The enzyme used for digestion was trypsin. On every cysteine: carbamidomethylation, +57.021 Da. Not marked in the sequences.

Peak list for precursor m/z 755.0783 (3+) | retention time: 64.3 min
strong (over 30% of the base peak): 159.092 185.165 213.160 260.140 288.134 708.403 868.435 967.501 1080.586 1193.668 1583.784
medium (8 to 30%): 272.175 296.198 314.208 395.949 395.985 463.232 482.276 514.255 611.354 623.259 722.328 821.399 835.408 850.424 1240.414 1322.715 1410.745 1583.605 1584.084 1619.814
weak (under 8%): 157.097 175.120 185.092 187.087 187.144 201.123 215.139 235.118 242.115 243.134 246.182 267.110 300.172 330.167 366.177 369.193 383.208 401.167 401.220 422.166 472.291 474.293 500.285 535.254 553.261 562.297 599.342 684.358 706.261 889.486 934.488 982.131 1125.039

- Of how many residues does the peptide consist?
  A total of 20 residues.

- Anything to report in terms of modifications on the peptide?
  None to report.

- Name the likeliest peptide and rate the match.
  * IVTWLGPSSELLVCPHEVVK (confident)

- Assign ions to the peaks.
  internal-PS-CO (157.097); Imm-W (159.092); internal-PS (185.092); a2 (185.165); internal-VT (201.123); b2 (213.160); internal-EL-CO (215.139); internal-PH (235.118); internal-GPS (242.115); internal-EL (243.134); y2 (246.182); internal-TW-CO (260.140); internal-HE (267.110); internal-WL-CO (272.175); internal-TW (288.134); b3-H2O (296.198); internal-WL (300.172); b3 (314.208); internal-SEL (330.167); internal-HEV (366.177); internal-TWL-H2O (383.208); internal-PSSE (401.167); internal-TWL (401.220); internal-PHEV (463.232); a4 (472.291); y4 (474.293); b4-H2O (482.276); b4 (500.285); internal-PSSEL (514.255); internal-PHEVV (562.297); y5 (611.354); y18+++ (684.358); y6 (708.403); y7-H2O (850.424); y7 (868.435); y8 (967.501); y9 (1080.586); y10 (1193.668); y11 (1322.715)